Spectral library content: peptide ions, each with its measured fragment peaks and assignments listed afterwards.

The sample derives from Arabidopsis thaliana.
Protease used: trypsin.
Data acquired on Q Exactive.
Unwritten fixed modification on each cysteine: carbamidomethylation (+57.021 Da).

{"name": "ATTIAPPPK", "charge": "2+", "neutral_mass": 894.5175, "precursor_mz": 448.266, "MZ": [70.066,72.081,74.061,84.081,86.097,91.058,98.984,100.076,101.071,104.053,120.081,127.087,129.102,130.087,136.076,145.098,147.113,149.023,173.093,173.129,175.120,185.165,187.145,208.953,210.951,244.165,256.130,318.922,320.920,341.219,344.016,360.028,361.025,362.027,394.736,438.270,504.280,509.311,684.413,723.442], "ab": [28,100,18,43,70,19,47,15,8,18,9,9,65,17,21,25,26,27,26,19,8,36,24,33,25,17,21,15,37,29,16,34,44,81,29,80,10,60,22,9], "assignment": ["imm P","","imm T","imm K-17","imm L/I","","","","","","","","y1-18","y1-17","","a2","y1","","b2","","","","","","","y2","b3-18","","","y3","","","","","","y4","","y5","","y7"]}
Reliability: confident